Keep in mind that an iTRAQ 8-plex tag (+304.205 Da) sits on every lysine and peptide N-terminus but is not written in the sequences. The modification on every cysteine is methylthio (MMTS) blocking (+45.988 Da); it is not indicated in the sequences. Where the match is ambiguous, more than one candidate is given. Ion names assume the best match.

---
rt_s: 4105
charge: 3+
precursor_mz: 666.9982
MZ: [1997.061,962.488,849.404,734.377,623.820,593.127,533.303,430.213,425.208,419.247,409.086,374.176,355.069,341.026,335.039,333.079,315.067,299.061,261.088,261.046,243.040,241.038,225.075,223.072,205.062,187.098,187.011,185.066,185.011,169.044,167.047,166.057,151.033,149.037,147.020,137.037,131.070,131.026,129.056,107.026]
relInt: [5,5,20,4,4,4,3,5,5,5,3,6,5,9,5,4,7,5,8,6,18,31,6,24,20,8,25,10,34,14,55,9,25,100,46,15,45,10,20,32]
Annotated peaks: 533.303 = b2, 734.377 = b4, 849.404 = b5, 962.488 = b6
First choice: NNSNDIVNAIM(ox)ELTM - 50% or NNSNDIVNAIMELTM(ox) - 40%
Taxon: Homo sapiens
Precursor neutral mass: 1997.973 Da

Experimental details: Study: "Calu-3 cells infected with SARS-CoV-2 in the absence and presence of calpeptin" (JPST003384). This one is from Homo sapiens. Conditions of this sample: strain: Calu-3; material: cells. Protease used: trypsin. Spectrometer: TripleTOF 5600.